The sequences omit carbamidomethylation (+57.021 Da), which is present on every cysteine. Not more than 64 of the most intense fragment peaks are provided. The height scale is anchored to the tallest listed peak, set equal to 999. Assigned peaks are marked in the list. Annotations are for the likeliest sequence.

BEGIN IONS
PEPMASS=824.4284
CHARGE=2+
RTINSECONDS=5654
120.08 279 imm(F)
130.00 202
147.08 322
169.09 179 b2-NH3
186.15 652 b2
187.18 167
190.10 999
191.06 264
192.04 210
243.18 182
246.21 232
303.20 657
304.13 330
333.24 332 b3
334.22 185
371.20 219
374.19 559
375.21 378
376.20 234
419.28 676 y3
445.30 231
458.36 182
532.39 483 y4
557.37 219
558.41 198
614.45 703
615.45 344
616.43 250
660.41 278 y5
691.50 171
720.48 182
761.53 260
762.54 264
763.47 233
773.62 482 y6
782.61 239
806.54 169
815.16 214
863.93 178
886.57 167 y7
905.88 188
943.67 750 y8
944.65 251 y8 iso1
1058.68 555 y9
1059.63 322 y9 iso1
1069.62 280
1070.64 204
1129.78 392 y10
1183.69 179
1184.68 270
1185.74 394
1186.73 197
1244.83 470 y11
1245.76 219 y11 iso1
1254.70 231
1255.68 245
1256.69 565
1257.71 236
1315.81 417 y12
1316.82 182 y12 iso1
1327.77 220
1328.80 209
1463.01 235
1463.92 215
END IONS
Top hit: GQFADADGLLQLPFR
Conf.: confident
Modified residues: none | Formula: C75H114N20O22 | Error: +0.4 ppm | Explained intensity: 35% | Bond coverage: 11 of 14 | From protein: Uncharacterized protein (TGME49_263750, S8F205) | Taxon: Toxoplasma gondii | Stretches of unproven order: G1-Q2, P13-R15

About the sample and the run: Sample from Toxoplasma gondii. Protease: trypsin. Instrument | Orbitrap Eclipse. Fragment m/z values are accurate only to about 0.5.